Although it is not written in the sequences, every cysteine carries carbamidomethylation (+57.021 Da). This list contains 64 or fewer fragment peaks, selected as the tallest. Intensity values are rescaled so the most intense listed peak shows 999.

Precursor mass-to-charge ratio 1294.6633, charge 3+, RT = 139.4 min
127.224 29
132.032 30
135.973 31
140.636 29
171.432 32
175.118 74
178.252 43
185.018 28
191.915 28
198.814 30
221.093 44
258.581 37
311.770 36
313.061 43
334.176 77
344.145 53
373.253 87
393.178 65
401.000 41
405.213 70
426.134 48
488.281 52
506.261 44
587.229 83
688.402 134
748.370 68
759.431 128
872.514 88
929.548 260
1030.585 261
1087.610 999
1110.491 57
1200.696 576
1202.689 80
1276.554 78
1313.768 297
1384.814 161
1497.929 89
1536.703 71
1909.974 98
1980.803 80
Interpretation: GYIATPYPTYNTLDEVNELDDIAIIGTGLASLDVVR (0.90)
Chemical formula: C174H273N41O59; Monoisotopic mass: 3880.9622 Da; Precursor error: +1.5 ppm; Share of listed intensity explained: 76%; Bonds covered: 17 of 35; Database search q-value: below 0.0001; Neutral mass: 3880.968 Da; Order not shown by the fragments: G1-Y2, P6-D21, S31-L32
Ions assigned: y(1) (175.118), b(2) (221.093), b(3) (334.176), internal DEV (344.145), y(3) (373.253), b(4) (405.213), y(4) (488.281), b(5) (506.261), y(6) (688.402), b(7)-H2O (748.370), y(7) (759.431), y(8) (872.514), y(9) (929.548), y(10) (1030.585), y(11) (1087.610), y(12) (1200.696), y(13) (1313.768), y(14) (1384.814), y(15) (1497.929)

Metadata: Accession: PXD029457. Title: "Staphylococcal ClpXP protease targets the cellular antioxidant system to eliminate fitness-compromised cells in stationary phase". Derived from Staphylococcus aureus. The digestion used trypsin. Spectra were acquired on Orbitrap Fusion Lumos.